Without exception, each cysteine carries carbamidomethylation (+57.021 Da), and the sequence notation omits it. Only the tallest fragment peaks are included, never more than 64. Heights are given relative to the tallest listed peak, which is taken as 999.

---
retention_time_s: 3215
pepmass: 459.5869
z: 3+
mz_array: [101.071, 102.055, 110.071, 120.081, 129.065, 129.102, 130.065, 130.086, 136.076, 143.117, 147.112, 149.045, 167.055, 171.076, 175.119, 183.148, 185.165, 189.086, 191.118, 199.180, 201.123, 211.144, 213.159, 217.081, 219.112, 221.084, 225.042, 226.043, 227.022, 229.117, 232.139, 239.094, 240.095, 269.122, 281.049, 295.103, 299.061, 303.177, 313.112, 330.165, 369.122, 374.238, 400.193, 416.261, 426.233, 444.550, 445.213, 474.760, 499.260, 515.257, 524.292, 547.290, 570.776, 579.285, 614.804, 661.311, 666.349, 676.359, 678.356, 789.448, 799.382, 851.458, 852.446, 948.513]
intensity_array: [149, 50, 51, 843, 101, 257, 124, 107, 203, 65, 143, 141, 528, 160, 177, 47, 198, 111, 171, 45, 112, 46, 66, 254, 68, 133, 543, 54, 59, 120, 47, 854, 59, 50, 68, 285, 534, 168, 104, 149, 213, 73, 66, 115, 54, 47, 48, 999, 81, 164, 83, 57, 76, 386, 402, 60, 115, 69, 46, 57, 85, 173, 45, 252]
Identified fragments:
ion	m/z
y1	147.112
y4	374.238
y6	666.349
y8	851.458
y8++	426.233
y9	948.513
y9++	474.760
y10++	524.292
b2	217.081
b3	330.165
y1-H2O	129.102
y1-NH3	130.086
a2	189.086
immonium E	102.055
immonium Y	136.076
Interpretation: TDLVPGKYEGGLK
How sure: confident, 99%
Mods: none | Chemical formula: C62H101N15O20 | Calculated monoisotopic mass: 1375.7347 Da | Precursor error: +3.0 ppm | Intensity explained: 27% | Backbone bonds with an ion: 7 of 12 | Measured neutral mass: 1375.739 Da | Residues whose order the peaks leave open: T1-D2, G6-K7, Y8-E9, G10-L12

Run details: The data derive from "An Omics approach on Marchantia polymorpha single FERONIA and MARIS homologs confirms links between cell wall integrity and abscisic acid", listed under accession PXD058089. The sample material stems from Marchantia polymorpha. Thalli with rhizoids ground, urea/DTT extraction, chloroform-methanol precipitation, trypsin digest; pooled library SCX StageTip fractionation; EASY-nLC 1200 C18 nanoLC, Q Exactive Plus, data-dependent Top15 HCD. Sample details: run type: fraction series; material: thallus with rhizoids; pooled conditions: Tak-1, Tak-2, Mpfer-1, Mpmri-1; extract: strong cation exchange fractionation; fraction: SCX fraction 8. Enzyme: trypsin. The spectra come from Q Exactive Plus, and fragmentation was by HCD.